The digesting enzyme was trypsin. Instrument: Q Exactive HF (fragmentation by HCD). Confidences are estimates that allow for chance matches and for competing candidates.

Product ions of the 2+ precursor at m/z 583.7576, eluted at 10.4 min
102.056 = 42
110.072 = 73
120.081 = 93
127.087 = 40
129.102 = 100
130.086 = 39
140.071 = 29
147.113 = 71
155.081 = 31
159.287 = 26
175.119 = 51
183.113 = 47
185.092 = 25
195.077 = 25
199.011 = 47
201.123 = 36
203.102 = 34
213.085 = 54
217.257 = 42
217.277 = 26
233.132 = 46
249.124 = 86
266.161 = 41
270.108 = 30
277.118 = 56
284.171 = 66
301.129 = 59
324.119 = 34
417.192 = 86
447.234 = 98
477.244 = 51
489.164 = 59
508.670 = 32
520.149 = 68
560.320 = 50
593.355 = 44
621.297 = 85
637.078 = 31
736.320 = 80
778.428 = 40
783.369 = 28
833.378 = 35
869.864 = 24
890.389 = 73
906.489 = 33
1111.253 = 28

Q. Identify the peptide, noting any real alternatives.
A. FEGPDGSGSSAR, confident

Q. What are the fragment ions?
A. 175.119 y1 +R | 477.244 y5 | 621.297 y7 +GS | 736.320 y8 +D | 833.378 y9 +P | 417.192 y9++ | 890.389 y10 +G | 277.118 b2 +FE | 249.124 a2 | 270.108 internal GPD | 102.056 imm(E) | 120.081 imm(F)

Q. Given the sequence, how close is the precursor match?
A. Using the theoretical m/z of 583.7573, one obtains an error of +0.6 ppm.

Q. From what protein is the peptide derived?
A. Replication protein A subunit (H312_01009, A0A059F3P7), residues 36 to 47.

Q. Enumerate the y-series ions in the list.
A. y1, y5, y7, y8, y9 and y10.

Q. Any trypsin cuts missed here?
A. Zero.